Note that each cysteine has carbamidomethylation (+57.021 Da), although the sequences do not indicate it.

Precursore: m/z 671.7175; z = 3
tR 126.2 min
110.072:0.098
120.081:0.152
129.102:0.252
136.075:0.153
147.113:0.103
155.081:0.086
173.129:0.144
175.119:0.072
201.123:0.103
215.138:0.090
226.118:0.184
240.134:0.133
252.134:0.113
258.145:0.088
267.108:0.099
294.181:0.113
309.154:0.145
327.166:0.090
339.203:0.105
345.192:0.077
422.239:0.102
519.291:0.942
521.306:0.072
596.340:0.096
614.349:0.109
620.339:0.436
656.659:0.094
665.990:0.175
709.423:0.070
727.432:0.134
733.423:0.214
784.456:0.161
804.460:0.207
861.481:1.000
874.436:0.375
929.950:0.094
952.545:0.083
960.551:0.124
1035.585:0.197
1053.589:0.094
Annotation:
- immonium F, 120.081
- y1-18, 129.102
- y1, 147.113
- int(GP), 155.081
- int(VT-28), 173.129
- int(VT), 201.123
- int(IT), 215.138
- int(GPA), 226.118
- b2-18, 240.134
- b2, 258.145
- y2, 294.181
- int(GPAT), 327.166
- int(IGPA), 339.203
- y4, 422.239
- y5, 519.291
- b6-18, 596.340
- b6, 614.349
- y6, 620.339
- b7-18, 709.423
- b7, 727.432
- y7, 733.423
- b8, 784.456
- y8, 804.460
- y9, 861.481
- b10, 952.545
- y10, 960.551
- b11-18, 1035.585
- b11, 1053.589
Assignment: EKGVTVIGPATVGAITPGAFK, probability 99%
Modified residues: none | Formula: C92H153N23O27 | Monoisotopic mass: 2012.1306 Da | Precursor mass error: +0.0 ppm | Bonds covered: 14 of 20

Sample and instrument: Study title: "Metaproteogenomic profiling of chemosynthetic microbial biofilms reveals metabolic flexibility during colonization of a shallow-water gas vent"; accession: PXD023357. Sample details: organism: microbial mat metagenome (Epsilon- and Gammaproteobacteria); material: filamentous microbial biofilm; setting: shallow-water marine gas vent, about 3 m depth; extract: total protein, Laemmli buffer and urea, in-gel trypsin digest; method: label-free nanoLC-MS/MS, C18, Q Exactive HF, data-dependent acquisition. enzyme=trypsin.